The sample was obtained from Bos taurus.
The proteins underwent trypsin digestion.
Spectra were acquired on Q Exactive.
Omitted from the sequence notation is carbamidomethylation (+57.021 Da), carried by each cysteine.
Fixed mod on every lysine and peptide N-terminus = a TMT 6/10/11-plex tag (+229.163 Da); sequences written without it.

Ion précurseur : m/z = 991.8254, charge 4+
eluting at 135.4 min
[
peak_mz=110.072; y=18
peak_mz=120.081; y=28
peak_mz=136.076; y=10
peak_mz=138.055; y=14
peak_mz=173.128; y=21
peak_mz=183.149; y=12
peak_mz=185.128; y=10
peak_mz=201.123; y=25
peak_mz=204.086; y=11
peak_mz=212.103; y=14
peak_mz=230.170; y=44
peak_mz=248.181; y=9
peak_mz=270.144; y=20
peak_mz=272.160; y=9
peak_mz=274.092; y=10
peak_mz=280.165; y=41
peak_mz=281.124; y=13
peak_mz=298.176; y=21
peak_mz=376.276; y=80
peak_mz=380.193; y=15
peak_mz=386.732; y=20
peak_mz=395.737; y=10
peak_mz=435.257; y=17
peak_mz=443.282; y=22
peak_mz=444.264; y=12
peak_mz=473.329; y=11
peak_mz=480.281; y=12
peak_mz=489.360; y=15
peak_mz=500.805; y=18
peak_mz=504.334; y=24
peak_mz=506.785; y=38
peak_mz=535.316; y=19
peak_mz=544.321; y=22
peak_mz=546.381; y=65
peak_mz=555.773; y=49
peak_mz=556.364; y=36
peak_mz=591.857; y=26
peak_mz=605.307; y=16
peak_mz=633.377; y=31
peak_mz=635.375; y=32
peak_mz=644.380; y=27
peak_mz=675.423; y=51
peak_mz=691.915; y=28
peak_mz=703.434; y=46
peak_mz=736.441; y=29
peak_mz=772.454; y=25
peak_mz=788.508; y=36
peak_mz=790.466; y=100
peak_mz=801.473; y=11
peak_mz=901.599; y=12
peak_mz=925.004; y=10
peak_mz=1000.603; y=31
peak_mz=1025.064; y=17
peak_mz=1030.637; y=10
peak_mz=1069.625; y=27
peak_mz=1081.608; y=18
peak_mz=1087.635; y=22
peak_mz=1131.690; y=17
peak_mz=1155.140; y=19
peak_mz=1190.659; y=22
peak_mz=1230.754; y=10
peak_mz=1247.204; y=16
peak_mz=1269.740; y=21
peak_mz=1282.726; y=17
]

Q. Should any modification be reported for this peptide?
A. No, none.

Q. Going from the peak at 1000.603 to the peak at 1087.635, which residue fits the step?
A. The peaks are 87.032 apart, matching serine (S) with residue mass 87.032.

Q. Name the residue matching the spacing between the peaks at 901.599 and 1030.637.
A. It works out to 129.038, which fits glutamate (E) (residue mass 129.043).

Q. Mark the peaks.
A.
  376.28 y1 +K
  489.36 y2 +L
  546.38 y3 +G
  675.42 y4 +E
  788.51 y5 +L
  901.60 y6 +I
  1030.64 y7 +E
  1131.69 y8 +T
  1230.75 y9 +V
  925.00 y15++
  1025.06 y17++ +SL
  1081.61 y18++ +L
  1155.14 y19++ +F
  1190.66 y20++ +A
  1247.20 y21++ +L
  1282.73 y22++ +A
  443.28 b2 +NV
  556.36 b3 +I
  703.43 b4 +F
  790.47 b5 +S
  1000.60 b7 +PL
  1087.64 b8 +S
  772.45 b5-H2O
  1069.63 b8-H2O
  1269.74 b10-H2O
  173.13 internal-LS-CO
  185.13 internal-IA
  201.12 internal-LS
  272.16 internal-SIA
  280.17 internal-SPL-H2O
  298.18 internal-SPL
  110.07 H immonium
  120.08 F immonium
  230.17 cleaved tag

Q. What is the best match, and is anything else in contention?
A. NVIFSPLSISIALAFLSLGAHDHTVTEILEGLK (confidence 0.90)

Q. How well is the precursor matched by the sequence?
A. The calculated value is m/z 991.8195, and the resulting error is +5.9 ppm.

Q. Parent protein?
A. Serpin A3-7 (SERPINA3-7, A2I7N3), residues 69 to 101 (shared; other genes: 1).

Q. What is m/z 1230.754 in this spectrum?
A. m/z 1230.754: y9, the last 9 residues (VTEILEGLK), charge 1+.

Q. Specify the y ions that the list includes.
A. y1, y2, y3, y4, y5, y6, y7, y8, y9, y15, y17, y18, y19, y20, y21 and y22.